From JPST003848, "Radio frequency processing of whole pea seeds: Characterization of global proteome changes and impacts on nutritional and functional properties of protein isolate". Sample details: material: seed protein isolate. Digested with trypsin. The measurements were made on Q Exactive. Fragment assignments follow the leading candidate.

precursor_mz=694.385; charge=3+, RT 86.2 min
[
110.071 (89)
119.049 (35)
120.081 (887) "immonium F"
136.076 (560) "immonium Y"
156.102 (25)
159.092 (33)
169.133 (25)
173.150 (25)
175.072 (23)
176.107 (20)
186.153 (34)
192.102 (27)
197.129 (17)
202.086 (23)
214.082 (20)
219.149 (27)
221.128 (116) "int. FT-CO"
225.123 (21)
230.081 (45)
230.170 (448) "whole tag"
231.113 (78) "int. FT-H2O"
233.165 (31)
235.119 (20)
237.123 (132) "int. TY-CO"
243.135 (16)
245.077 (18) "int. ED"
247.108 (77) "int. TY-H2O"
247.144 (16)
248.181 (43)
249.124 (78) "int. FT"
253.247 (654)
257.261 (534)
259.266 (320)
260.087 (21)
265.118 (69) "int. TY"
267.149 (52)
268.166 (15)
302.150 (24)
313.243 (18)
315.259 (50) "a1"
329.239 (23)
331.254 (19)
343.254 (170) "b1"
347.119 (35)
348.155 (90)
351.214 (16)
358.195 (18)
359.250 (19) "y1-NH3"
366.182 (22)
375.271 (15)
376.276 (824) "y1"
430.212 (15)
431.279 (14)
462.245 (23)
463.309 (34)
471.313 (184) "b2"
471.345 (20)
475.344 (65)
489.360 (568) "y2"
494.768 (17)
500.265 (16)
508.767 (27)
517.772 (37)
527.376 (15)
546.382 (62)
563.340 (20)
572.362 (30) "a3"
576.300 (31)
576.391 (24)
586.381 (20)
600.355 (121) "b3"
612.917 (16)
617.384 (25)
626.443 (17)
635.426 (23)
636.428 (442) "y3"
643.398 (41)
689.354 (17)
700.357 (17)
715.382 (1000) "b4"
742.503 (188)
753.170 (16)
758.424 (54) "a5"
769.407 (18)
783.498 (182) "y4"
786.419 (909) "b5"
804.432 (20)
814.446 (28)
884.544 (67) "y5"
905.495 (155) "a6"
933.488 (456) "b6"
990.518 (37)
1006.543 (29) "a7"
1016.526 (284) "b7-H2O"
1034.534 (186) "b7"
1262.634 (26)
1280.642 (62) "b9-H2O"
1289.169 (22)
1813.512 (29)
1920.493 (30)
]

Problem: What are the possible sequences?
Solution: (tmt)-LQEDAFTYTFFLK(tmt)
Confidence: 99%

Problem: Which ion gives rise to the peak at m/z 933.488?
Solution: The ion observed at m/z 933.488 is b6. It represents the first 6 residues (LQEDAF), charge 1+.

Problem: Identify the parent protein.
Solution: Prolyl endopeptidase (KIW84_066336, A0A9D5ABH3, Pisum sativum), residues 743 to 755.

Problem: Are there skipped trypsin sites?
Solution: It has none.